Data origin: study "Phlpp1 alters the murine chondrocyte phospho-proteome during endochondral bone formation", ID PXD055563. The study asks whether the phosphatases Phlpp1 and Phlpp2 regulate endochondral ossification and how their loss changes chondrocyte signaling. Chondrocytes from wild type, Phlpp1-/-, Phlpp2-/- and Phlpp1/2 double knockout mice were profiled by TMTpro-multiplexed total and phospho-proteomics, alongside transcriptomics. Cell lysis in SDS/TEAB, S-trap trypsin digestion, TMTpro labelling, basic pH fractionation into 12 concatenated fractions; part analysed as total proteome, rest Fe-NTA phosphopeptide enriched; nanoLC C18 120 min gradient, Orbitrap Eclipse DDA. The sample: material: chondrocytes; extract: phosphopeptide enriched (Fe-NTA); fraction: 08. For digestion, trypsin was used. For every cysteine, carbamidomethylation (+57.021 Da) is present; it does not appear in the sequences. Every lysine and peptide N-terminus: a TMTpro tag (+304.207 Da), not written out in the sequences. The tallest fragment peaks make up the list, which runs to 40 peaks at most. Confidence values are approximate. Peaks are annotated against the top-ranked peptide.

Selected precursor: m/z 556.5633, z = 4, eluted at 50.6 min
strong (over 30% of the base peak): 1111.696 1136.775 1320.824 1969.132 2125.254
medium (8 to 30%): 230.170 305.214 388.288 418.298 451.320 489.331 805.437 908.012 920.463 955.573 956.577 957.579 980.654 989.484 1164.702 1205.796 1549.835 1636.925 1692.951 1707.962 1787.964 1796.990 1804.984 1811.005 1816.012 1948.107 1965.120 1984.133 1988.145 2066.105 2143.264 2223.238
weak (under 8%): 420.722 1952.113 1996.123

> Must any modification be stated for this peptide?
Yes, the peptide carries phosphorylation on S8.

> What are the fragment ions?
y1 +K 451.320, y4 +PKR 1136.775, b1 +L 418.298, b2 +A 489.331, b6 805.437, b7 +D 920.463, y5-H3PO4 1205.796, y6-H3PO4 1320.824, y10-H3PO4 1636.925, y11-H3PO4 1707.962, b8-H3PO4 989.484, p 2223.238, tag ion 305.214

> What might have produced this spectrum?
1. LAGSGDDS(+79.97)PKRK: 99%

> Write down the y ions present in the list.
y1 and y4.

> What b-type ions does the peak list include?
b1, b2, b6 and b7.